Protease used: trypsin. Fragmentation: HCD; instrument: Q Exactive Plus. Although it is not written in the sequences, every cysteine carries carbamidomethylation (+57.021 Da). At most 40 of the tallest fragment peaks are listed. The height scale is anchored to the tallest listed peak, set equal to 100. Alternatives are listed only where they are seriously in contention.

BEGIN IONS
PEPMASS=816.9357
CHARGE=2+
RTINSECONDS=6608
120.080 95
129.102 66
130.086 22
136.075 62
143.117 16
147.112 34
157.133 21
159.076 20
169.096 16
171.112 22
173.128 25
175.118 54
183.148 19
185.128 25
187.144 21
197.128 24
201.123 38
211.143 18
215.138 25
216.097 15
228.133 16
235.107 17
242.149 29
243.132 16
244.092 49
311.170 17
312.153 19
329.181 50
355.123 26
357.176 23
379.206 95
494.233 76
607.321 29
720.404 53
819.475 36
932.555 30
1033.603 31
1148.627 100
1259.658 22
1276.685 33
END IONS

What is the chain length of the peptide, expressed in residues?
A total of 15 residues.

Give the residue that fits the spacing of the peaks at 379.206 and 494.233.
The distance between the peaks is 115.027, which fits the residue mass of aspartate (D), 115.027.

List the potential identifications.
1) GN(+0.98)ALQDTLVLIDGFR (confidence 98%)

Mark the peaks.
120.080: imm. F; 157.133: int(AL-28); 175.118: y1; 185.128: int(AL); 187.144: int(TL-28); 197.128: int(TL-18); 215.138: int(TL); 216.097: a3; 242.149: int(LQ); 244.092: b3; 329.181: a4; 357.176: b4; 379.206: y3; 494.233: y4; 607.321: y5; 720.404: y6; 819.475: y7; 932.555: y8; 1033.603: y9; 1148.627: y10; 1259.658: y11-17; 1276.685: y11

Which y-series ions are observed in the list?
y1, y3, y4, y5, y6, y7, y8, y9, y10 and y11.

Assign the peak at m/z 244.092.
The peak at m/z 244.092 is assigned to b3, which represents the first 3 residues (GNA), charge 1+.